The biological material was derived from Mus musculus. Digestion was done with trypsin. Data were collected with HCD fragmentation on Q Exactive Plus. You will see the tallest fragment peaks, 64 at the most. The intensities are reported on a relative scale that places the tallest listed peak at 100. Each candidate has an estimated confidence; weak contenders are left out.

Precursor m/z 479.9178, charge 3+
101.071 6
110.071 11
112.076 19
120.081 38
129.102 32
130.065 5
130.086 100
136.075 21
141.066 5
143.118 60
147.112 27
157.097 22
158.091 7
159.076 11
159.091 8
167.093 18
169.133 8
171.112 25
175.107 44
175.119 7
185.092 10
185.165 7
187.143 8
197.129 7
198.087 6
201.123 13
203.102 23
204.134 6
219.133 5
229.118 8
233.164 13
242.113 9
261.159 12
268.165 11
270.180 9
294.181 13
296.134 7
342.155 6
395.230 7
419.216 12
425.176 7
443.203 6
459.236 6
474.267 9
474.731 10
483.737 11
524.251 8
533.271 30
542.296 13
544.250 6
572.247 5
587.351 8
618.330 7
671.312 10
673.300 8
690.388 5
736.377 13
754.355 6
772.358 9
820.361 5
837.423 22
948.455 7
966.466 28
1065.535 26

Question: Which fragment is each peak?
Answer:
147.11	y1
294.18	y2
395.23	y3
542.30	y4
736.38	y5
837.42	y6
419.22	y6++
966.47	y7
483.74	y7++
1065.54	y8
533.27	y8++
618.33	y10++
203.10	b2
129.10	y1-H2O
130.09	y1-NH3
948.46	y7-H2O
474.73	y7-H2O++
185.09	b2-H2O
242.11	b3-H2O
175.11	a2
141.07	internal TG-H2O
143.12	internal GI-CO
159.08	internal TG
171.11	internal GI
201.12	internal VE-CO
229.12	internal VE
270.18	internal GIV
296.13	internal TH[+57.0215]
342.16	internal H[+57.0215]F
425.18	internal ETH[+57.0215]
443.20	internal TH[+57.0215]F
544.25	internal TH[+57.0215]FT
572.25	internal ETH[+57.0215]F
110.07	imm H
120.08	imm F

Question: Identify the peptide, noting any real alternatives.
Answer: TTGIVETH[+57.0215]FTFK
ID confidence: strong

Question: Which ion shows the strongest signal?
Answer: At m/z 130.086 the ion is y1-NH3, which denotes the last residue (K), charge 1+ after loss of ammonia.

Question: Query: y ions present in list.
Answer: y1, y2, y3, y4, y5, y6, y7, y8 and y10.

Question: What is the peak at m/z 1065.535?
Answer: The annotation at m/z 1065.535 is y8, which stands for the last 8 residues (VETHFTFK), charge 1+.